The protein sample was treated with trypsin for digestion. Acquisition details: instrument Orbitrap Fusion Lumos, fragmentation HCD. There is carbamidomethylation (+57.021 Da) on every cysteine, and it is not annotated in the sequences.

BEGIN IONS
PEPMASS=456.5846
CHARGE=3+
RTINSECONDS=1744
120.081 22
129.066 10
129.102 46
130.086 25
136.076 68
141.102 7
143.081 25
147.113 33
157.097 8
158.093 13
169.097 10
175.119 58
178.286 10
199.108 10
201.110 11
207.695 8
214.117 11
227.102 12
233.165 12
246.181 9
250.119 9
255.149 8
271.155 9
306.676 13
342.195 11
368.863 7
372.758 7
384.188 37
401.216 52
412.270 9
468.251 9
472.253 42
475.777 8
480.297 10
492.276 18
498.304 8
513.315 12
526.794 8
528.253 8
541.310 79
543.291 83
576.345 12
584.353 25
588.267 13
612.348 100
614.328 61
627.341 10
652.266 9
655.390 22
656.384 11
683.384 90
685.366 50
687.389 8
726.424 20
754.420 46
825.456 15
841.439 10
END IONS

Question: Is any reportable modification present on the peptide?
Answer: Negative.

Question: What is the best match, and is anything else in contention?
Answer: RAALEAAAAAAPER
ID confidence: confident, 99%

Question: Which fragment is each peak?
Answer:
ion	m/z
y1 +R	175.119
y3 +PE	401.216
y3++	201.110
y4 +A	472.253
y5 +A	543.291
y6 +A	614.328
y7 +A	685.366
b4	412.270
b5 +E	541.310
b5++	271.155
b6 +A	612.348
b6++	306.676
b7 +A	683.384
b7++	342.195
b8 +A	754.420
b9 +A	825.456
y1-NH3	158.093
y3-NH3	384.188
a5	513.315
a6	584.353
a7	655.390
a8	726.424
int(AP-CO)	141.102
int(AA)	143.081
int(AP)	169.097
int(PE-CO)	199.108
int(AAA)	214.117
int(PE)	227.102

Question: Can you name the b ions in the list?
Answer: b4, b5, b6, b7, b8 and b9.

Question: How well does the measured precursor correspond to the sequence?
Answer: The mass error is +0.2 ppm, as the calculated m/z is 456.5845.